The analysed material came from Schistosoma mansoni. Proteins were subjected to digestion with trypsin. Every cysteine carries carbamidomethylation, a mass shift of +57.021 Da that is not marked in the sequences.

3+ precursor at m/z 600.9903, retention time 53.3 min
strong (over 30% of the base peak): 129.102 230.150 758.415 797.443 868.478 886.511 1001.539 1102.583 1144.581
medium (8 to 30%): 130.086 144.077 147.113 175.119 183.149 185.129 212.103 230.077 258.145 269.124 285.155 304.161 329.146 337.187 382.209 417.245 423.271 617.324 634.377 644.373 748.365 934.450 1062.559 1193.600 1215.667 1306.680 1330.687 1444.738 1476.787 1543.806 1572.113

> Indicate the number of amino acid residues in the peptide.
It contains 17 residues.

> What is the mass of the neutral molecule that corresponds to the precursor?
1799.949 Da, where the mass equals 3 times (m/z − 1.00728).

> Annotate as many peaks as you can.
- 147.113: y1
- 634.377: y6
- 797.443: y7
- 868.478: y8
- 1062.559: y10
- 1193.600: y11
- 1306.680: y12
- 1476.787: y14
- 382.209: b4
- 129.102: y1-H2O
- 130.086: y1-NH3
- 183.149: a2
- 269.124: internal-PNG
- 285.155: internal-NGL

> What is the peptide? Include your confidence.
LPNGLIMGHAYSITSVK
Certainty: probable
Likely interfering peptide: ISDTNKPIWMLAEER [z=3] - y1 175.119, y2 304.161, y5 617.324, y6 748.365, y7 934.450, y9 1144.581